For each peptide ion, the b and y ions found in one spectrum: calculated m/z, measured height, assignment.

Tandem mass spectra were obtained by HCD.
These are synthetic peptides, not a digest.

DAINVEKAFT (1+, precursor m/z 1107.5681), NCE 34
187.071	19% = b(2)
267.134	6% = y(2)
300.155	66% = b(3)
338.171	1% = y(3)
414.198	100% = b(4)
466.266	43% = y(4)
513.267	63% = b(5)
595.309	17% = y(5)
642.309	15% = b(6)
694.377	4% = y(6)
770.404	4% = b(7)
808.420	3% = y(7)
841.441	55% = b(8)
988.510	12% = b(9)

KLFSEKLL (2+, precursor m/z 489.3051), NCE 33
132.102	22% = y(1)
242.186	24% = b(2)
245.186	27% = y(2)
373.281	27% = y(3)
389.255	16% = b(3)
423.758	24% = b(7)++
476.287	5% = b(4)
502.324	8% = y(4)
589.356	19% = y(5)
605.329	100% = b(5)
733.424	59% = b(6)
736.424	43% = y(6)
846.508	11% = b(7)
849.508	22% = y(7)

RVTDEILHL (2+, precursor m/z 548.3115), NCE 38
132.102	3% = y(1)
256.177	1% = b(2)
269.161	74% = y(2)
357.224	2% = b(3)
382.245	4% = y(3)
472.251	47% = b(4)
482.764	1% = b(8)++
601.294	100% = b(5)
714.378	76% = b(6)
827.462	85% = b(7)

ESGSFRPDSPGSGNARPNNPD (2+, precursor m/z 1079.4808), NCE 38
231.098	25% = y(2)
345.140	6% = y(3)
361.135	4% = b(4)
556.236	10% = y(5)
664.305	25% = b(6)
712.337	4% = y(6)
783.374	4% = y(7)
801.866	9% = b(16)++
825.883	3% = y(16)++
876.385	100% = b(8)
897.417	4% = y(8)
907.414	3% = b(18)++
954.439	3% = y(9)
963.417	9% = b(9)
964.436	10% = b(19)++
1012.962	6% = b(20)++
1014.960	16% = y(20)++
1098.492	7% = y(11)
1195.545	28% = y(12)
1261.544	4% = b(13)
1282.577	74% = y(13)
1494.657	22% = y(15)

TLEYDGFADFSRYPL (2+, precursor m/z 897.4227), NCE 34
215.139	100% = b(2)
229.155	64% = y(2)
344.182	42% = b(3)
392.218	10% = y(3)
507.245	2% = b(4)
548.319	13% = y(4)
622.272	2% = b(5)
635.351	24% = y(5)
679.293	1% = b(6)
782.420	68% = y(6)
968.484	63% = y(8)
1115.552	19% = y(9)
1172.573	73% = y(10)
1287.600	48% = y(11)
1402.627	9% = b(12)
1450.664	37% = y(12)
1565.691	3% = b(13)
1579.706	25% = y(13)

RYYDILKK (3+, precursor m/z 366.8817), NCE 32
147.113	19% = y(1)
194.650	2% = y(3)++
251.192	1% = y(4)++
275.208	27% = y(2)
320.172	51% = b(2)
388.292	22% = y(3)
483.235	31% = b(3)
501.376	5% = y(4)
598.262	100% = b(4)
616.403	3% = y(5)
711.346	7% = b(5)
824.430	1% = b(6)

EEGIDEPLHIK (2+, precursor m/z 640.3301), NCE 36
147.113	18% = y(1)
259.092	23% = b(2)
260.197	20% = y(2)
304.200	2% = y(5)++
316.114	26% = b(3)
397.256	63% = y(3)
426.235	2% = y(7)++
429.198	1% = b(4)
482.777	1% = y(8)++
510.340	10% = y(4)
607.393	100% = y(5)
736.435	26% = y(6)
851.462	90% = y(7)
964.546	7% = y(8)
1020.463	2% = b(9)
1021.568	39% = y(9)
1150.610	2% = y(10)

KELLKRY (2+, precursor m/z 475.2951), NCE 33
182.081	23% = y(1)
258.145	7% = b(2)
338.182	9% = y(2)
346.726	3% = y(5)++
371.229	5% = b(3)
384.758	4% = b(6)++
411.248	6% = y(6)++
466.277	21% = y(3)
579.361	33% = y(4)
692.445	84% = y(5)
821.488	100% = y(6)

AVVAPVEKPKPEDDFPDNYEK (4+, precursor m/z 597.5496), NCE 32
147.113	6% = y(1)
171.113	49% = b(2)
270.181	12% = b(3)
276.155	5% = y(2)
341.218	3% = b(4)
383.174	20% = y(6)++
439.219	4% = y(3)
456.709	2% = y(7)++
553.262	11% = y(4)
650.642	2% = y(16)+++
668.289	8% = y(5)
682.993	100% = y(17)+++
684.783	8% = y(11)++
706.672	20% = y(18)+++
738.391	7% = b(14)++
739.695	6% = y(19)+++
748.831	2% = y(12)++
765.341	40% = y(6)
797.357	11% = y(13)++
861.404	7% = y(14)++
912.410	8% = y(7)
925.926	14% = y(15)++
975.460	10% = y(16)++
1023.986	25% = y(17)++
1027.437	4% = y(8)
1059.505	3% = y(18)++
1142.464	2% = y(9)
1368.559	6% = y(11)
1593.707	3% = y(13)

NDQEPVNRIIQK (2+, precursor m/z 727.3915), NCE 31
147.113	14% = y(1)
230.077	13% = b(2)
275.171	16% = y(2)
358.136	33% = b(3)
388.255	8% = y(3)
477.225	7% = b(8)++
484.306	18% = y(8)++
487.178	23% = b(4)
501.340	2% = y(4)
533.767	6% = b(9)++
548.827	3% = y(9)++
590.309	1% = b(10)++
612.857	22% = y(10)++
654.339	2% = b(11)++
657.441	3% = y(5)
670.370	5% = y(11)++
683.299	2% = b(6)
771.484	7% = y(6)
870.552	3% = y(7)
953.444	6% = b(8)
967.605	100% = y(8)
1066.528	11% = b(9)
1096.647	19% = y(9)
1179.612	23% = b(10)
1224.706	4% = y(10)
1307.670	9% = b(11)

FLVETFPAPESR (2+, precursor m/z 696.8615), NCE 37
175.119	9% = y(1)
261.160	52% = b(2)
262.151	21% = y(2)
328.672	4% = y(6)++
360.228	6% = b(3)
488.246	16% = y(4)
489.271	2% = b(4)
559.283	6% = y(5)
656.336	100% = y(6)
803.405	25% = y(7)
904.452	33% = y(8)
1033.495	33% = y(9)
1132.563	24% = y(10)
1245.647	1% = y(11)

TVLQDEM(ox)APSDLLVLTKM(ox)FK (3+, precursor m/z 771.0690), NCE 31
147.113	11% = y(1)
201.123	100% = b(2)
294.181	5% = y(2)
314.207	14% = b(3)
441.217	11% = y(3)
441.760	6% = y(7)++
442.266	6% = b(4)
498.302	5% = y(8)++
554.844	4% = y(9)++
557.293	2% = b(5)
569.312	11% = y(4)
670.359	28% = y(5)
704.399	41% = y(12)++
739.918	24% = y(13)++
783.443	32% = y(6)
813.436	12% = y(14)++
833.371	1% = b(7)
877.957	14% = y(15)++
882.512	25% = y(7)
935.470	51% = y(16)++
995.596	11% = y(8)
999.500	9% = y(17)++
1056.042	16% = y(18)++
1108.680	8% = y(9)
1203.520	3% = b(11)
1310.739	2% = y(11)
1407.792	28% = y(12)
1478.829	2% = y(13)